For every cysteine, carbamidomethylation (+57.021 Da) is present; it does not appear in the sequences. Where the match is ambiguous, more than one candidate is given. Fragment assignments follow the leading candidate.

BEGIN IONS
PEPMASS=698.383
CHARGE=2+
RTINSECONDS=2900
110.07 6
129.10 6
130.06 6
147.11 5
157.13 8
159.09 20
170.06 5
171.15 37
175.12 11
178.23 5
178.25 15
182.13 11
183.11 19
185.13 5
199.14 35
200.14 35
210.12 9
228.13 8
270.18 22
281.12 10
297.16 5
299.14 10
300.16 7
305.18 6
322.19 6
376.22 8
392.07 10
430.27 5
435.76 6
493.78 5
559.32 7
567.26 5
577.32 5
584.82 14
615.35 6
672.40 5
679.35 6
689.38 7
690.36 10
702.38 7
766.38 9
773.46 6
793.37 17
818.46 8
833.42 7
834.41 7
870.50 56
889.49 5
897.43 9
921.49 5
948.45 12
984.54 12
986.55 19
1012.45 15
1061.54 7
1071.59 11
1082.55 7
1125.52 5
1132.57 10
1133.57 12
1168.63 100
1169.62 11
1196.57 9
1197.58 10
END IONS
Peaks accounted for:
- 175.12: y1+ +R
- 430.27: y4+ +VVG
- 559.32: y5+ +E
- 672.40: y6+ +L
- 773.46: y7+ +T
- 870.50: y8+ +P
- 435.76: y8++
- 984.54: y9+ +N
- 1071.59: y10+ +S
- 1168.63: y11+ +P
- 584.82: y11++
- 228.13: b2+ +QV
- 210.12: b2-H2O+
- 200.14: a2+
- 689.38: parent-H2O++
- 281.12: int PSN-H2O
- 299.14: int PSN
Best candidate: QVPSNPTLEVVGR (99%)
Monoisotopic mass: 1394.7518 Da; Matched intensity: 40%; Cleavages seen: 9 of 12; Neutral mass: 1394.751 Da

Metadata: Organism: Moorella thermoacetica ATCC 39073. Experimental condition: strain: ATCC 39073. The protein sample was treated with trypsin for digestion. Measured on Orbitrap Fusion Lumos (HCD).